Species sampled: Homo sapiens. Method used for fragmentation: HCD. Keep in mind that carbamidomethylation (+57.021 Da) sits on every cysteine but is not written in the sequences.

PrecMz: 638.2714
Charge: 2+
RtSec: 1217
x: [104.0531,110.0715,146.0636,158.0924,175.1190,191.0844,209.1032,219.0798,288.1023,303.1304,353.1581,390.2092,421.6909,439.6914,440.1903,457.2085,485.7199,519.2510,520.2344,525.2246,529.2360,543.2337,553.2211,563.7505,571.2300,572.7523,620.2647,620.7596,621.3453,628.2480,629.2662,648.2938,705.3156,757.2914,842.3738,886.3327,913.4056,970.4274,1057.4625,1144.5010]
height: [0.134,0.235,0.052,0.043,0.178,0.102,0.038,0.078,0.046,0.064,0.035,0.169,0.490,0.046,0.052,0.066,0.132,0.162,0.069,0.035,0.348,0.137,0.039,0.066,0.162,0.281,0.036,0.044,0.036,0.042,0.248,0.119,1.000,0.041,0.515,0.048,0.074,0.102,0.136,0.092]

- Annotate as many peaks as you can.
  - 175.1190: y1 +R
- 390.2092: y4 +GSA
- 519.2510: y5 +E
- 648.2938: y6 +E
- 705.3156: y7 +G
- 353.1581: y7 2+
- 842.3738: y8 +H
- 421.6909: y8 2+
- 913.4056: y9 +A
- 457.2085: y9 2+
- 970.4274: y10 +G
- 485.7199: y10 2+
- 1057.4625: y11 +S
- 529.2360: y11 2+
- 1144.5010: y12 +S
- 572.7523: y12 2+
- 219.0798: b2 +MS
- 571.2300: b6
- 628.2480: b7 +G
- 757.2914: b8 +E
- 886.3327: b9 +E
- 158.0924: y1-NH3
- 520.2344: y11-H2O 2+
- 563.7505: y12-H2O 2+
- 288.1023: b3-H2O
- 553.2211: b6-H2O
- 191.0844: a2
- 543.2337: a6
- 629.2662: p-H2O 2+
- 209.1032: int. AH
- 303.1304: int. SSGA
- 104.0531: immonium M
- 110.0715: immonium H

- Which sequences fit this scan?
  1. MSSGAHGEEGSAR, 0.99